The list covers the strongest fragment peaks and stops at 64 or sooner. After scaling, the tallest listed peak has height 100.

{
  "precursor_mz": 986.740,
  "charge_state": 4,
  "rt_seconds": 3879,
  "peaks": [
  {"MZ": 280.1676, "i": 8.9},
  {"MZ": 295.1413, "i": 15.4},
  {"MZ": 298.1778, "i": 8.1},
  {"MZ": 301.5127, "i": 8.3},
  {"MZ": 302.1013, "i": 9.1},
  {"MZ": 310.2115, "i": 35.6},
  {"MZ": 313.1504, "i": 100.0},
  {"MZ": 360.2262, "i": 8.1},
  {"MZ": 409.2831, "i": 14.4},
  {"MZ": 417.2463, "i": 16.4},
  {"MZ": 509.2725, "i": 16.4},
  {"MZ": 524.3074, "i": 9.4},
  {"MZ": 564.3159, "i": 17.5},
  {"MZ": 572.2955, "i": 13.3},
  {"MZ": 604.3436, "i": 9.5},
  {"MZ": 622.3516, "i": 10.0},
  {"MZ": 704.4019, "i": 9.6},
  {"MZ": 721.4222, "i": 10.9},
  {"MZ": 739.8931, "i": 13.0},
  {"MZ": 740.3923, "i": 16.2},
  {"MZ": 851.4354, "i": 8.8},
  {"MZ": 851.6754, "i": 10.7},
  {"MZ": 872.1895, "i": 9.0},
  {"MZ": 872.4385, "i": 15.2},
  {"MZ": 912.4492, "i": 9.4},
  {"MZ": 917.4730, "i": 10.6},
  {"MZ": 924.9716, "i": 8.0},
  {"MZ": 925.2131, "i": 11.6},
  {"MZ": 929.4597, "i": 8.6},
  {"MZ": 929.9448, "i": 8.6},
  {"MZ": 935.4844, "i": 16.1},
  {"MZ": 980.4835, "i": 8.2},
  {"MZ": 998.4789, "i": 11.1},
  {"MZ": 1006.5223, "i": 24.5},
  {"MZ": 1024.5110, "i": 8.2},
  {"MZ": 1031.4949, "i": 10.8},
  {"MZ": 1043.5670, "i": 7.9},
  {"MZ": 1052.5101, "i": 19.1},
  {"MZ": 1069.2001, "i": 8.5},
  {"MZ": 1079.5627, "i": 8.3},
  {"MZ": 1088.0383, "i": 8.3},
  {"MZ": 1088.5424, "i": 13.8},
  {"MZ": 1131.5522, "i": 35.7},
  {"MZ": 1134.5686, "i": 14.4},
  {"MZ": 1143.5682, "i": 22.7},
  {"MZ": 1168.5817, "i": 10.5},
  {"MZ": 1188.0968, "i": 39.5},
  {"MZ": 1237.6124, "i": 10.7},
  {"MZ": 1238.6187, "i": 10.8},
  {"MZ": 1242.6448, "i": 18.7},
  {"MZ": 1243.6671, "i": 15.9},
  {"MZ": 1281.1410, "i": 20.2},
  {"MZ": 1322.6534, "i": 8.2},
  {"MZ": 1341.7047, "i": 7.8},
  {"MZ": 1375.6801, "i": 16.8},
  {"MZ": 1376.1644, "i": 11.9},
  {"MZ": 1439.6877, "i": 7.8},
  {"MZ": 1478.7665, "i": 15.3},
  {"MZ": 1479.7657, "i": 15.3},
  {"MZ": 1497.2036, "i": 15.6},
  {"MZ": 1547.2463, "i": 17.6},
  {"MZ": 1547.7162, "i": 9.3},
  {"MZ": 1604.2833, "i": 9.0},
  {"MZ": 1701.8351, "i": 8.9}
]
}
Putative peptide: VMPNTPVLVDEGMSVISAGSHATGDHVVHAEEIFGGVGK
Conf.: 99%
Chemical formula: C171H271N47O56S2
Theoretical neutral mass: 3942.9244 Da
Explained intensity: 71%
Backbone bonds with an ion: 22 of 38
Observed mass: 3942.931 Da
Marked peaks: y4 (360.2262); y5 (417.2463); y6 (564.3159); y9 (935.4844); y10 (1006.5223); y11 (1143.5682); y11(2+) (572.2955); y12 (1242.6448); y13 (1341.7047); y14 (1478.7665); y14(2+) (739.8931); y19(2+) (980.4835); y21(2+) (1052.5101); y22(2+) (1088.0383); y23(2+) (1131.5522); y24(2+) (1188.0968); y25(2+) (1237.6124); y26(2+) (1281.1410); y29(2+) (1439.6877); y30(2+) (1497.2036); y30(3+) (998.4789); y31(3+) (1031.4949); y32(3+) (1069.2001); y34(3+) (1134.5686); y37(3+) (1238.6187); y9-H2O (917.4730); b22-NH3(2+) (1088.5424); internal-TPV-H2O (280.1676); internal-PNT-H2O (295.1413); internal-TPV (298.1778); internal-DEG (302.1013); internal-PVL (310.2115); internal-PNT (313.1504); internal-PVLV (409.2831); internal-PNTPV (509.2725); internal-PVLVD (524.3074); y14(2+) iso1 (740.3923); y14 iso1 (1479.7657)

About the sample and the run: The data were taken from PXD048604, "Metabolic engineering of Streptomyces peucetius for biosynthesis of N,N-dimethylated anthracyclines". Origin (species): Streptomyces peucetius subsp. caesius. Protein cleavage by trypsin. These are HCD spectra acquired on Q Exactive HF.